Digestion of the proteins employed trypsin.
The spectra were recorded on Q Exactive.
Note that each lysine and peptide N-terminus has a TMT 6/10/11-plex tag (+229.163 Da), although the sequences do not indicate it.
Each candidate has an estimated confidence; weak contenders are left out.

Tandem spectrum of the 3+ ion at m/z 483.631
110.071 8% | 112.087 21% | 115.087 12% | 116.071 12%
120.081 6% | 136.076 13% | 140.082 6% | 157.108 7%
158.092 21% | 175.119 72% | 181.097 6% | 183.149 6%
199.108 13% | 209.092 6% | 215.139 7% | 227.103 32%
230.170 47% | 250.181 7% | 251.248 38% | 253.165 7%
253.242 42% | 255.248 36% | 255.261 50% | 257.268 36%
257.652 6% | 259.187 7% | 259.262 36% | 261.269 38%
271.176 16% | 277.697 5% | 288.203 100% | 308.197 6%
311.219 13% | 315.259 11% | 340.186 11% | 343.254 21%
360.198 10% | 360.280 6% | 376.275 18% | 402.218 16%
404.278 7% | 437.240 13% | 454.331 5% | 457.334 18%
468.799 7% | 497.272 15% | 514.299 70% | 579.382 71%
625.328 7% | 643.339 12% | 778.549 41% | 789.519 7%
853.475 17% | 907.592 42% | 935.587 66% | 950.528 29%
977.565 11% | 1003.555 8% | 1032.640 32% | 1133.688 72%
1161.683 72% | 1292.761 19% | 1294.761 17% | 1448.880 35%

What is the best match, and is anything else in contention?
{"IRPPLEPEIR": "99%"}

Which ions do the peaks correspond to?
immonium R-NH3 112.087, y(1)-H2O 157.108, y(1)-NH3 158.092, y(1) 175.119, internal-EP-CO 199.108, internal-EP-H2O 209.092, internal-EP 227.103, intact tag 230.170, b(2)(2+) 250.181, y(4)(2+) 257.652, y(2)-NH3 271.176, y(2) 288.203, internal-PPL 308.197, a(1) 315.259, internal-PLE 340.186, b(1) 343.254, internal-PPLE 437.240, y(4)-NH3 497.272, y(4) 514.299, b(3)-NH3 579.382, y(5)-H2O 625.328, y(5) 643.339, b(5)-NH3 789.519, y(7) 853.475, a(6) 907.592, b(6) 935.587, y(8) 950.528, b(7) 1032.640, a(8) 1133.688, b(8) 1161.683, prec 1448.880